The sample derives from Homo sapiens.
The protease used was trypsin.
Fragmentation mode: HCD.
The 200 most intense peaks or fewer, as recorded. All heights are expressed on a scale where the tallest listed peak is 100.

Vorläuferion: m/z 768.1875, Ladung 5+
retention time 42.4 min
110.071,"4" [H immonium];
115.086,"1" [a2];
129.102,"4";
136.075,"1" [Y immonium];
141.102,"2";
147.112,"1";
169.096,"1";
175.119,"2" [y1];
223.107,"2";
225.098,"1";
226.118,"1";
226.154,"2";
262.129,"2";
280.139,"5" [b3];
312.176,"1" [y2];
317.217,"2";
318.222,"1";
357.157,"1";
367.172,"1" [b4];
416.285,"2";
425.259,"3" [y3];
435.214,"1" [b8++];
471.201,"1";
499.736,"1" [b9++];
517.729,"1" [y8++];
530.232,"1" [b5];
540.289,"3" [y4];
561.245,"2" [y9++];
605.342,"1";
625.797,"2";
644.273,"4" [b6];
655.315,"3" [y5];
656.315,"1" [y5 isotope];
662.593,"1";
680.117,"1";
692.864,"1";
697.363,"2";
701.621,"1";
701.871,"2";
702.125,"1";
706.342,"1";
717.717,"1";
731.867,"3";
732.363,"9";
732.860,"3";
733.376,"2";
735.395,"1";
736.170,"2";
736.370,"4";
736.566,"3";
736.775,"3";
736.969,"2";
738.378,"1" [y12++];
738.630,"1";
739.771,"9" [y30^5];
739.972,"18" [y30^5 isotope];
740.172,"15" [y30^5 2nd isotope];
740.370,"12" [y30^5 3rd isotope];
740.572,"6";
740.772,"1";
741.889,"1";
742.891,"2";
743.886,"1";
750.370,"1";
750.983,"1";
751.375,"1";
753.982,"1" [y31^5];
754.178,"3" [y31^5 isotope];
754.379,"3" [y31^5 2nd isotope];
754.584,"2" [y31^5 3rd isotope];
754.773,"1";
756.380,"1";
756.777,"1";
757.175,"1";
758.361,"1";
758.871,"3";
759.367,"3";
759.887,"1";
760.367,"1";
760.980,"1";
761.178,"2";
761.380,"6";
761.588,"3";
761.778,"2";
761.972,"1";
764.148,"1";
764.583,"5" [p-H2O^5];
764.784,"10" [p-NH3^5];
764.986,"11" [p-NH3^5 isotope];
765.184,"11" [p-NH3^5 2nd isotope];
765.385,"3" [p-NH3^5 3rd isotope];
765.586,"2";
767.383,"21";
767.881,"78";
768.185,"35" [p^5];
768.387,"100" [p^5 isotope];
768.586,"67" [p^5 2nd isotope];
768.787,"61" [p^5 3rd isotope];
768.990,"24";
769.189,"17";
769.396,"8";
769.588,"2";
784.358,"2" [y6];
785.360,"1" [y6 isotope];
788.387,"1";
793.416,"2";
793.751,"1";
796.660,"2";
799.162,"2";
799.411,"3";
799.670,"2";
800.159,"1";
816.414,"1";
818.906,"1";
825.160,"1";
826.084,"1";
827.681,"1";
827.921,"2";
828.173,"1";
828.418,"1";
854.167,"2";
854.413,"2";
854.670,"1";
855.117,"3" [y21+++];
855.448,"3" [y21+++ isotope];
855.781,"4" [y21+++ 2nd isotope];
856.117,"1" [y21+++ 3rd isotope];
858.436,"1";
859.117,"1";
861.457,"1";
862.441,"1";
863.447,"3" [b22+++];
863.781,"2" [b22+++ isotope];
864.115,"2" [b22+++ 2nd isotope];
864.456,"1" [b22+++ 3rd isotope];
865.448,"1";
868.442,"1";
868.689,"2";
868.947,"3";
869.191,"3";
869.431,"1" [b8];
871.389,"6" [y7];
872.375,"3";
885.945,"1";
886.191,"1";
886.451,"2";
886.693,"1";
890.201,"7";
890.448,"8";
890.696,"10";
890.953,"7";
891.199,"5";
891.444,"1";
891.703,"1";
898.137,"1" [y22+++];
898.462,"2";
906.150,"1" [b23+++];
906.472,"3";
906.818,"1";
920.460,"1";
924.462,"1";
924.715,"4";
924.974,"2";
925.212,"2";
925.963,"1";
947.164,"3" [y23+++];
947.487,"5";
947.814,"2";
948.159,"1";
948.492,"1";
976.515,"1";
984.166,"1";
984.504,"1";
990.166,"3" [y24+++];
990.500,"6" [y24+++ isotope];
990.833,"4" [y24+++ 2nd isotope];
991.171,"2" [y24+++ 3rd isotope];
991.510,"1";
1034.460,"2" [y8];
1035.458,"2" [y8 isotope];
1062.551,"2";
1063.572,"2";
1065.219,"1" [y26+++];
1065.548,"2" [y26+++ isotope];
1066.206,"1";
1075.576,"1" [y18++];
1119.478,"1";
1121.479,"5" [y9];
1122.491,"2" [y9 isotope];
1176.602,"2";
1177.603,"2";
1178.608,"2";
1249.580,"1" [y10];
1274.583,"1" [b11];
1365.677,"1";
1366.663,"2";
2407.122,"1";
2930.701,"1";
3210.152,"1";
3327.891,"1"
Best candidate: AAHSYNPKEFEWNLKSGRVFIIKSYSEDDIHR (0.99)
Molecular formula: C174H258N48O51; Theoretical neutral mass: 3835.9071 Da; Precursor mass error: -1.5 ppm; Matched intensity: 54%; Bond coverage: 22 of 31; Protein's organism: Homo sapiens